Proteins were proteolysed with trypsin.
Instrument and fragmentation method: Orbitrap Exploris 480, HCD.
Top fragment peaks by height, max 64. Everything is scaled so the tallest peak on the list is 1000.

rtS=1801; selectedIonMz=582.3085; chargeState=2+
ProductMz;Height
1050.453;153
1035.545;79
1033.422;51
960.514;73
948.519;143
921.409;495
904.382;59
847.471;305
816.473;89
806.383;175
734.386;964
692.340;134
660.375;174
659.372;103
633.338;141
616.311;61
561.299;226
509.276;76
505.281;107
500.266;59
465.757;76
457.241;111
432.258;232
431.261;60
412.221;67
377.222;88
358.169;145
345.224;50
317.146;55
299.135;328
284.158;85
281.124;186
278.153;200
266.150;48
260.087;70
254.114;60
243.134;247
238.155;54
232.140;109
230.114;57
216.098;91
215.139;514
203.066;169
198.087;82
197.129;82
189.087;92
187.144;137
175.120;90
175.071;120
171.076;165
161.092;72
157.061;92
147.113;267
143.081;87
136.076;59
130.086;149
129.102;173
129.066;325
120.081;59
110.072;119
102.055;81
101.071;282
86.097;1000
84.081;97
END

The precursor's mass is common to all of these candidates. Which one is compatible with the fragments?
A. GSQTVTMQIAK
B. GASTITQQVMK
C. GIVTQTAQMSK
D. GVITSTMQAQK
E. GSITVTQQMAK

B
The counts of b and y ions that match are 1 for A, 12 for B, 1 for C, 1 for D and 1 for E.

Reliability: 99%
Ion assignments: 147.11 -> y1+, 278.15 -> y2+, 377.22 -> y3+, 505.28 -> y4+, 633.34 -> y5+, 734.39 -> y6+, 847.47 -> y7+, 948.52 -> y8+, 1035.55 -> y9+, 129.07 -> b2+, 216.10 -> b3+, 317.15 -> b4+, 129.10 -> y1-H2O+, 130.09 -> y1-NH3+, 616.31 -> y5-NH3+, 465.76 -> y8-H2O++, 509.28 -> y9-H2O++, 198.09 -> b3-H2O+, 299.14 -> b4-H2O+, 412.22 -> b5-H2O+, 101.07 -> a2+, 161.09 -> ST-CO internal, 171.08 -> ST-H2O internal, 187.14 -> TI-CO internal, 189.09 -> ST internal, 197.13 -> TI-H2O internal, 215.14 -> TI internal, 230.11 -> TQ internal, 457.24 -> TQQV internal, 84.08 -> imm. K-NH3, 86.10 -> imm. L/I
Further peaks fit a co-eluting peptide: LEDNMESIGR, 2+, precursor 582.27. Ions: 175.12 -> y1+, 232.14 -> y2+, 243.13 -> b2+, 345.22 -> y3+, 432.26 -> y4+, 561.30 -> y5+, 692.34 -> y6+, 806.38 -> y7+, 921.41 -> y8+, 1050.45 -> y9+